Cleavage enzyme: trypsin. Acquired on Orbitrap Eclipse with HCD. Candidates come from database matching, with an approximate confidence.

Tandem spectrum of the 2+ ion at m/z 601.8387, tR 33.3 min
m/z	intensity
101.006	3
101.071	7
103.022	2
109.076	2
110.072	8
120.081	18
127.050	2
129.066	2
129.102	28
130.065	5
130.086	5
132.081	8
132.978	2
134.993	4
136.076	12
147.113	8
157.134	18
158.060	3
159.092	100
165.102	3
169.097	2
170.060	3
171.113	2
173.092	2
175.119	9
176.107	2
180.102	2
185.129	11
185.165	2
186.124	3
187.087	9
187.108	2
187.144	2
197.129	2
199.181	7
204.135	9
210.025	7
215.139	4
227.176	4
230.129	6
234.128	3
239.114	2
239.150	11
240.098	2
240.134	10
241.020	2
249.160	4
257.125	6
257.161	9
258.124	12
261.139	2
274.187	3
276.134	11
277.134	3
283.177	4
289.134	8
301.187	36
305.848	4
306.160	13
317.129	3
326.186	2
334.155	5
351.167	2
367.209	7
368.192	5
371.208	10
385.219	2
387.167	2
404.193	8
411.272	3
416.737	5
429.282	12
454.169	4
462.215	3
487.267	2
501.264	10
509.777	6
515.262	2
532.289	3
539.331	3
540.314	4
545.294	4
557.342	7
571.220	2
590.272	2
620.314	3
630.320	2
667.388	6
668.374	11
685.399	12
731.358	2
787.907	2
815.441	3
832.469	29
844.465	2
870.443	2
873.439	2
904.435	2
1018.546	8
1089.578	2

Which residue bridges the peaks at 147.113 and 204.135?
Subtraction gives 57.022, which matches the residue mass of glycine (G) (57.021).

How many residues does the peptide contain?
Length: 10 residues.

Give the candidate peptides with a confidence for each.
LAWFQQKPGK
P(correct): 99%

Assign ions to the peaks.
Q immonium = 101.07, F immonium = 120.08, y(1)-18 = 129.10, y(1)-17 = 130.09, y(1) = 147.11, a(2) = 157.13, W immonium = 159.09, b(2) = 185.13, y(2)-18 = 186.12, y(2)-17 = 187.11, y(2) = 204.14, AW-28 internal = 230.13, QQ internal = 257.13, QK internal = 257.16, AW internal = 258.12, FQ internal = 276.13, y(3)-18 = 283.18, y(3) = 301.19, WF-28 internal = 306.16, WF internal = 334.16, b(3) = 371.21, QQK internal = 385.22, FQQ internal = 404.19, y(4)-18 = 411.27, y(7)^2 = 416.74, y(4) = 429.28, WFQ internal = 462.22, y(8)-17^2 = 501.26, y(8)^2 = 509.78, FQQK internal = 532.29, y(5)-17 = 540.31, y(9)^2 = 545.29, y(5) = 557.34, WFQQ internal = 590.27, y(6)-17 = 668.37, y(6) = 685.40, y(7)-17 = 815.44, y(7) = 832.47, y(8) = 1018.55, y(9) = 1089.58